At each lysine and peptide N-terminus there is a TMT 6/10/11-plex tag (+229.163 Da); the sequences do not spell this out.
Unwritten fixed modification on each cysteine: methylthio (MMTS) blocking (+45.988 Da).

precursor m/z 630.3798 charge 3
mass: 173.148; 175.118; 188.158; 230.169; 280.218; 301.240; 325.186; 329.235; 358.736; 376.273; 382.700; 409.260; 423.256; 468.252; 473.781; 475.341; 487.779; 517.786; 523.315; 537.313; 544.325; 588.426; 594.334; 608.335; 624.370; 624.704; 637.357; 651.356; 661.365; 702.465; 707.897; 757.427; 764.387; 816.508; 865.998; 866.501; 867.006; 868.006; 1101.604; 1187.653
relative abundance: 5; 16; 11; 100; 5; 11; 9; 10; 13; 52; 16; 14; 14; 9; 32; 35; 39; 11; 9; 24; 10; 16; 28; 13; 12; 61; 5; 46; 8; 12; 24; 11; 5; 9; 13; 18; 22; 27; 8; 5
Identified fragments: 230.17 is cleaved tag | 358.74 is b_2(2+) | 376.27 is y_1 | 423.26 is b_3(2+) | 475.34 is y_2 | 487.78 is b_4(2+) | 537.31 is b_5(2+) | 588.43 is y_3 | 594.33 is b_6(2+) | 624.37 is parent-H2O(3+) | 624.70 is parent-NH3(3+) | 651.36 is b_7(2+) | 702.47 is y_4 | 707.90 is b_8(2+) | 757.43 is b_9(2+) | 816.51 is y_5 | 1187.65 is b_6
Interpretation: KEEEVNNLVK (prob. 99%)
Mods: only the fixed ones
Theoretical neutral mass: 1888.1238 Da
Error: -3.3 ppm
Intensity explained: 64%
Bonds covered: 8 of 9
Source protein: Peroxisomal trans-2-enoyl-CoA reductase (Pecr, Q9WVK3)
Location: 83-92
Species: Rattus norvegicus

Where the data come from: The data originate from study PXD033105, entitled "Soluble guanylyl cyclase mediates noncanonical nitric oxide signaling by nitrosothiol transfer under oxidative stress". Species in the dataset: Mus musculus and Rattus norvegicus. The peptides result from digestion with trypsin. The mass spectrometer was Q Exactive HF.